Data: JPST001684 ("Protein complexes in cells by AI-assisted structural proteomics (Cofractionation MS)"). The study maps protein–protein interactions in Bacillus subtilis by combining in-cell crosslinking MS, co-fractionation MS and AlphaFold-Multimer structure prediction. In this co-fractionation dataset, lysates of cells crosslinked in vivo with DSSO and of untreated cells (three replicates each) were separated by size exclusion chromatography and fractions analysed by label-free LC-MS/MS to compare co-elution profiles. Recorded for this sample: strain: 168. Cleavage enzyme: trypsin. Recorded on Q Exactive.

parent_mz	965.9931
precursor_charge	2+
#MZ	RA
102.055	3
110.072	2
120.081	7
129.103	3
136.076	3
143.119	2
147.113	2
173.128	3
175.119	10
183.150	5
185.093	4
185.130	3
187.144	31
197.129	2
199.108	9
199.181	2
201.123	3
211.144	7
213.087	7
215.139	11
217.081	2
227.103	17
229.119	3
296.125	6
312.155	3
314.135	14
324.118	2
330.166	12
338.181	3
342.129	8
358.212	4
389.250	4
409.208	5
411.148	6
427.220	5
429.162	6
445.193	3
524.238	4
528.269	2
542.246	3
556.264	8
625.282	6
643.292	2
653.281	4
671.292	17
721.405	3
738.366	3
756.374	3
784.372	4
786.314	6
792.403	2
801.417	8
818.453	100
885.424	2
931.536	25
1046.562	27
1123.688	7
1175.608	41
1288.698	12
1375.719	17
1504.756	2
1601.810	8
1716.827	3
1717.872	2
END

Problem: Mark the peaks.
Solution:
  102.055 Imm-E
  120.081 Imm-F
  173.128 internal-SL-CO
  175.119 y1
  183.150 internal-IP-CO
  185.093 internal-DP-CO
  187.144 a2
  197.129 b2-H2O
  199.108 internal-PE-CO
  201.123 internal-SL
  211.144 internal-IP
  213.087 internal-DP
  215.139 b2
  217.081 internal-ES
  227.103 internal-PE
  229.119 internal-ID
  296.125 internal-PES-H2O
  312.155 b3-H2O
  314.135 internal-PES
  324.118 internal-DPE-H2O
  330.166 b3
  342.129 internal-DPE
  389.250 y3
  409.208 b4-H2O
  427.220 b4
  429.162 internal-DPES
  445.193 internal-SLED
  528.269 a5
  556.264 b5
  625.282 b6-H2O
  643.292 b6
  671.292 internal-PESLED
  721.405 y6
  738.366 b7-H2O
  756.374 b7
  792.403 y14-H2O 2+
  801.417 y14 2+
  818.453 y7
  885.424 b8
  931.536 y8
  1046.562 y9
  1175.608 y10
  1288.698 y11
  1375.719 y12
  1504.756 y13
  1601.810 y14
  1716.827 y15

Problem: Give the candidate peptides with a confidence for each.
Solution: TIDPESLEDIPANFTIR [near certain]

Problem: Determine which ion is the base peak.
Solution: For m/z 818.453, the assignment is y7: the last 7 residues (PANFTIR), charge 1+.